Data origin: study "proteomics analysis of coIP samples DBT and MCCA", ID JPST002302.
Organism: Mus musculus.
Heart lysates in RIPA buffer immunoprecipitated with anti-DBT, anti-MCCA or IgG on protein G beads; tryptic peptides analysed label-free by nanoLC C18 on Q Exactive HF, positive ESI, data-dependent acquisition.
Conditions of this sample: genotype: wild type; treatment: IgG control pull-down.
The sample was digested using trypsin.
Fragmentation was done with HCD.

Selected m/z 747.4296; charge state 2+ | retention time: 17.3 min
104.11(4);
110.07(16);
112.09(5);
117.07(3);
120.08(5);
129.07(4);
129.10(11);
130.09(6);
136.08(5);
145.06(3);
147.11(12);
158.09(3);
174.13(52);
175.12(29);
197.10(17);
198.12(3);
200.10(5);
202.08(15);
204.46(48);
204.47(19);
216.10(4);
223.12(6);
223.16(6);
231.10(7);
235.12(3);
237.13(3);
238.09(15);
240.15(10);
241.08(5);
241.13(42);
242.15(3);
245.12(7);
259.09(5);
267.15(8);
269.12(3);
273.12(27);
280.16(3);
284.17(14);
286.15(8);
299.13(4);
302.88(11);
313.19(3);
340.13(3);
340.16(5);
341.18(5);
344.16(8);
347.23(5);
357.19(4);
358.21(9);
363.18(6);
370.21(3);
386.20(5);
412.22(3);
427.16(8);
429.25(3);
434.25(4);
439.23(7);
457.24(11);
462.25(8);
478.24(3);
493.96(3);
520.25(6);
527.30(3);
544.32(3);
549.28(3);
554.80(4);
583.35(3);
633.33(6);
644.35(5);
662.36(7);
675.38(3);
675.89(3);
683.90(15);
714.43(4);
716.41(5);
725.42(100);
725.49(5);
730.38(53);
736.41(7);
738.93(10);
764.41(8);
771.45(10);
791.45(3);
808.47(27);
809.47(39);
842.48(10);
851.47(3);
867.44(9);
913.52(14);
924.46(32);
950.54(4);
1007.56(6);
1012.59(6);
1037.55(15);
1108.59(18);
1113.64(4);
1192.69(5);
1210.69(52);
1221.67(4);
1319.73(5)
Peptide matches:
#1 [+26.0157]-TRPTVAAGAVGLAQR - moderate, 80%
Marked peaks: y13 = 1210.69 | y1 = 175.12 | y14^2 = 683.90 | y10 = 913.52 | b2 = 284.17 | y9 = 842.48 | precursor-17^2 = 738.93 | y8 = 771.45 | b2-17 = 267.15 | y2-17 = 286.15 | b11 = 1007.56 | y11 = 1012.59 | b14 = 1319.73 | internal-AAG = 200.10 | y13-18 = 1192.69 | immonium R-17 = 112.09 | b10 = 950.54 | y7 = 714.43 | y3-17 = 357.19 | y12 = 1113.64 | y14-17^2 M+1 = 675.89 | y5 = 544.32 | internal-GLAQ = 370.21 | internal-VAA = 242.15 | y14-17^2 = 675.38 | y5-17 = 527.30 | y1-17 = 158.09 | b9 = 851.47 | internal-LAQ = 313.19